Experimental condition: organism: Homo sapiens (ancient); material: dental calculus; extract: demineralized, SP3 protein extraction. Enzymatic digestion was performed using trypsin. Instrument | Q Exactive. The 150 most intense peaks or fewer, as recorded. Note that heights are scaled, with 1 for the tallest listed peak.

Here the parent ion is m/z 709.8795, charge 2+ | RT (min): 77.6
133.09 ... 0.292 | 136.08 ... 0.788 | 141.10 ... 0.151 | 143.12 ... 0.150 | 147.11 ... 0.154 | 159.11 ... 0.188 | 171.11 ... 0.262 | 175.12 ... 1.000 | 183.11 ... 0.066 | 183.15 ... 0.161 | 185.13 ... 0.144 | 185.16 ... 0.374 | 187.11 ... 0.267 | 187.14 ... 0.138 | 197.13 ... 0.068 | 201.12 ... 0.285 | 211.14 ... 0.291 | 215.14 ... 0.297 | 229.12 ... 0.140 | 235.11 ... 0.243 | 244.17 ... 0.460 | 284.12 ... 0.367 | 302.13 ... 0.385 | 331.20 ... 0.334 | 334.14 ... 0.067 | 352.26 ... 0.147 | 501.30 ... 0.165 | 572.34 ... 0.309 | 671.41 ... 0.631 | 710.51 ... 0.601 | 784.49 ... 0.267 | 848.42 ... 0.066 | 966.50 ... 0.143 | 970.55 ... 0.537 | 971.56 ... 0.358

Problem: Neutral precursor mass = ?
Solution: 1417.744 Da, the result of (m/z minus 1.00728) times 2.

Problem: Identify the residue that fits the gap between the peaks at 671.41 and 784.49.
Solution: Taking the difference yields 113.08, in agreement with leucine or isoleucine (L/I), residue mass 113.08.

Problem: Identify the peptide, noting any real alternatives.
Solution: VSDFGEIVAGLSPK
ID confidence: near certain

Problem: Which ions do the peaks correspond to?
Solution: 143.12 internal-VA-CO, 147.11 y1, 159.11 a2, 171.11 internal-VA, 183.11 internal-LS-H2O, 187.11 b2, 201.12 internal-LS, 244.17 y2, 284.12 b3-H2O, 302.13 b3, 331.20 y3, 334.14 internal-FGE, 501.30 y5, 572.34 y6, 671.41 y7, 784.49 y8, 970.55 y10, 971.56 y10 M+1

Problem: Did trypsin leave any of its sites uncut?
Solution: Missed sites: 0.

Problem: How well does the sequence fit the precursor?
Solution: The deviation from the calculated m/z of 709.8799 is -0.6 ppm.